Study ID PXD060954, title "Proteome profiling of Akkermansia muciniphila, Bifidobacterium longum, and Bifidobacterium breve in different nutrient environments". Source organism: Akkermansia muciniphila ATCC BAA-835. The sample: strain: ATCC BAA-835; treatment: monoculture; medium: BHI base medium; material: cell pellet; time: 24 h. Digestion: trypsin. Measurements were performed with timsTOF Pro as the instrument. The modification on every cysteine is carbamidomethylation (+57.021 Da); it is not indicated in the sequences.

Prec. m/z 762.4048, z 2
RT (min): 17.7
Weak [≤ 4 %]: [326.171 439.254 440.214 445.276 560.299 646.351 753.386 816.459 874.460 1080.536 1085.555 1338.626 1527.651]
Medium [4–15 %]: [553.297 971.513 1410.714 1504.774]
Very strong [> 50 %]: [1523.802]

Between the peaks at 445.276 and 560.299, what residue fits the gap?
That is a gap of 115.023, so it matches aspartate (D) (residue mass 115.027).

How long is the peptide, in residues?
Its length is 14 residues.

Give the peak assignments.
* 445.28 = y4
* 560.30 = y5
* 874.46 = y8
* 971.51 = y9
* 1085.56 = y10
* 1410.71 = y13
* 326.17 = b3
* 439.25 = b4
* 553.30 = b5
* 1523.80 = parent
* 440.21 = internal PDLN

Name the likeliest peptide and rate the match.
LPDLNPNTVDALNK (confident)